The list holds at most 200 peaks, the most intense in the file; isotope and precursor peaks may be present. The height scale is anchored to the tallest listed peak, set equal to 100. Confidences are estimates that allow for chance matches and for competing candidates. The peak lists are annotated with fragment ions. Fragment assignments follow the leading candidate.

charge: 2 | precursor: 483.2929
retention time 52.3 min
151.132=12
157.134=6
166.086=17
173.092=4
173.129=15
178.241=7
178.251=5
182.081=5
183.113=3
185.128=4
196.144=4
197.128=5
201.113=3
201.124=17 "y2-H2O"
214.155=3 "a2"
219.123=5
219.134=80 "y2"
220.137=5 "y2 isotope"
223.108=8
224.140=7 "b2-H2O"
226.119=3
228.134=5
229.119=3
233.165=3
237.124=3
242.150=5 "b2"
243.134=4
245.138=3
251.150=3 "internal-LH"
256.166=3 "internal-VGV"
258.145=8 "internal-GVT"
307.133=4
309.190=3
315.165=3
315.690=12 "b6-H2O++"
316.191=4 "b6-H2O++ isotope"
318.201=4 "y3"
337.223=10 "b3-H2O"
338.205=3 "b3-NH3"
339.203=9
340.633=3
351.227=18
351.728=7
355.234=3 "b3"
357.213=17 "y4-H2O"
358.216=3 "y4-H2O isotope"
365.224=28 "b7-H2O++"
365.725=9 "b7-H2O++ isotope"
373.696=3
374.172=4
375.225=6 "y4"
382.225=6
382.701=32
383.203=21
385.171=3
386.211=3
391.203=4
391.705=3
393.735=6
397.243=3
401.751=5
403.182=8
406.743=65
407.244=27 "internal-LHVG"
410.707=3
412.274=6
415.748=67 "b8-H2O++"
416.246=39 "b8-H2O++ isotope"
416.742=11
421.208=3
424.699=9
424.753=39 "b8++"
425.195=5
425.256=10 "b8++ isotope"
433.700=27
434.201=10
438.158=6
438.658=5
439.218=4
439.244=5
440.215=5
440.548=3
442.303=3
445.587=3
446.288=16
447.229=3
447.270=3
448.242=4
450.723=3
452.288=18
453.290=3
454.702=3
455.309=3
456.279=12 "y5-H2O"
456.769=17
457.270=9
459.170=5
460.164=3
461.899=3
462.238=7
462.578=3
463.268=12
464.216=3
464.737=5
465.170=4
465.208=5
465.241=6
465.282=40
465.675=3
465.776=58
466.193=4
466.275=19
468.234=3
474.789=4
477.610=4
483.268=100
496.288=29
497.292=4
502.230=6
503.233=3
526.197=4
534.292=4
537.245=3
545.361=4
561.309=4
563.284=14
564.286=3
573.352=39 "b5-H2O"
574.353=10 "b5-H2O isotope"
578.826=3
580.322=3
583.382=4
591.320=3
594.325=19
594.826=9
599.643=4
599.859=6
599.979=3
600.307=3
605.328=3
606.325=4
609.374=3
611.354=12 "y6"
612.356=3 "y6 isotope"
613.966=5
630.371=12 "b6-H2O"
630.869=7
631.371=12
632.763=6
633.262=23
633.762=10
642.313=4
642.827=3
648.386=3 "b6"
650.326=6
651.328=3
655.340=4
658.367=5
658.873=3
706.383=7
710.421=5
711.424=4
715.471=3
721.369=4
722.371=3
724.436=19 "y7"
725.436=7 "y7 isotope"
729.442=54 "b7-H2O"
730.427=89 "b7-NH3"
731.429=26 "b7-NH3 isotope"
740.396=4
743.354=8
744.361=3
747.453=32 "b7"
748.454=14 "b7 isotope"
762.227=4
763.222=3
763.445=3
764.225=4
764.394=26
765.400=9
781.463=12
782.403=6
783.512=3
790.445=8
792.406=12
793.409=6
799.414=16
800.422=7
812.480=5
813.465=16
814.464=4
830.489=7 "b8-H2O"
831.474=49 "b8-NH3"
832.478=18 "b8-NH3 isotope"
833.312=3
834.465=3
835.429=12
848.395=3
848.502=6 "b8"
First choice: QLLHVGVTV - 99%
Calculated mass: 964.5706 Da | Precursor mass error: +0.7 ppm | Matched intensity: 39% | Bonds covered: 6 of 8 | Precursor neutral mass: 964.571 Da | Order not fixed by the main ion series: Q1-L2, H4-V5

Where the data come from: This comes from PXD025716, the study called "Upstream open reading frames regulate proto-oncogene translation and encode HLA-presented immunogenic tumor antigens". The sample was taken from Homo sapiens. Recorded for this sample: material: CD34-enriched hematopoietic progenitor cells from mobilized blood; clinical group: benign (no hematological malignancy); extract: HLA class I peptides (W6/32 immunoaffinity); method: nano-LC-MS/MS, Orbitrap Fusion Lumos, CID, positive. No protease was added before measurement. The method of fragmentation was CID.